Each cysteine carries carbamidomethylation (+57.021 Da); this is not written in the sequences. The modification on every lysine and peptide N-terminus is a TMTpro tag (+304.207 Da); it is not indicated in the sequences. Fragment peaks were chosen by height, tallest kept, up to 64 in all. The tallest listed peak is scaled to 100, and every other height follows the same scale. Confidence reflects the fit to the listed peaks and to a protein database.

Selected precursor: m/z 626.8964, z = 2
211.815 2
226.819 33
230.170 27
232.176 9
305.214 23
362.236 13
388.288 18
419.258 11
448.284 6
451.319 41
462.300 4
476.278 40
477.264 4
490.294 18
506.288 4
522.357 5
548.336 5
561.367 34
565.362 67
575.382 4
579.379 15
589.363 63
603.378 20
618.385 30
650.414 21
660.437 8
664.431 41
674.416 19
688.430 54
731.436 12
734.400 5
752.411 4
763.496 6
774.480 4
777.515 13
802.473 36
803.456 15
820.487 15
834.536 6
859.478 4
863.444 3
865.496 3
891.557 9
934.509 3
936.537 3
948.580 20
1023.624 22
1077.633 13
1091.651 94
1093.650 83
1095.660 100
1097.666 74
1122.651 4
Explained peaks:
- 451.319: y1
- 522.357: y2
- 579.379: y3
- 650.414: y4
- 763.496: y5
- 834.536: y6
- 419.258: b1
- 490.294: b2
- 603.378: b3
- 674.416: b4
- 731.436: b5
- 802.473: b6
- 561.367: y3-H2O
- 462.300: a2
- 575.382: a3
- 774.480: a6
- 618.385: precursor-NH3++
- 305.214: cleaved tag
Sequence: NALAGAK (confident)
PTMs: only the fixed ones | Calculated monoisotopic mass: 1251.7796 Da | Mass error: -1.1 ppm | Matched intensity: 26% | Backbone bonds with an ion: 6 of 6 | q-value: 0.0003 | Precursor neutral mass: 1251.778 Da | Stretches of unproven order: none

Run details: Enzyme: trypsin. Acquisition was done on Orbitrap Fusion Lumos.